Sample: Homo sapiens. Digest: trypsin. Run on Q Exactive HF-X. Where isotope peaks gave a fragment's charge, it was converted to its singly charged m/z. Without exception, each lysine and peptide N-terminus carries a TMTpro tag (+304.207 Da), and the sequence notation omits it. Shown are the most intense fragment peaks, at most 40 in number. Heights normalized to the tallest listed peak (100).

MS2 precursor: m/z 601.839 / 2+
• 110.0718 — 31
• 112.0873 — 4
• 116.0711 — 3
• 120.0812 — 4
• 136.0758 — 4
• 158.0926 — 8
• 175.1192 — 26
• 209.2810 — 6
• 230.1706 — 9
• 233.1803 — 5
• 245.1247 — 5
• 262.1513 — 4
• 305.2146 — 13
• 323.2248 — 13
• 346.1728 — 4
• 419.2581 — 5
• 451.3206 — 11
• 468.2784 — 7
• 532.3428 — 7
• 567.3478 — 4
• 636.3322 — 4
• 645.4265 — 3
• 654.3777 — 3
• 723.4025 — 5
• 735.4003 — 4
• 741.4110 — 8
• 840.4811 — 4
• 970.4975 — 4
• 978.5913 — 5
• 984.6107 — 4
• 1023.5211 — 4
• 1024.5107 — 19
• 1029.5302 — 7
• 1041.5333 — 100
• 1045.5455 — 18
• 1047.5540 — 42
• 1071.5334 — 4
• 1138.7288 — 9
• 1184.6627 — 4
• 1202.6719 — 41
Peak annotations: 175.1192 is y1 +R, 262.1513 is y2 +S, 636.3322 is y6, 735.4003 is y7 +V, 468.2784 is b1 +Y, 567.3478 is b2 +V, 654.3777 is b3 +S, 741.4110 is b4 +S, 840.4811 is b5 +V, 158.0926 is y1-NH3, 245.1247 is y2-NH3, 346.1728 is y3-NH3, 723.4025 is b4-H2O, 1202.6719 is parent, 112.0873 is immonium R-NH3, 136.0758 is immonium Y, 305.2146 is intact tag
Candidate: YVSSVTSR - very high, 99%
Mods: only the fixed ones | Chemical formula: C46[13C]7H88N12[15N]2O17 | Theoretical neutral mass: 1201.6627 Da | Explained intensity: 32% | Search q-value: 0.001 | Protein match: Microtubule-associated protein tau (MAPT, P10636) | Protein's organism: Homo sapiens | Observed mass: 1201.663 Da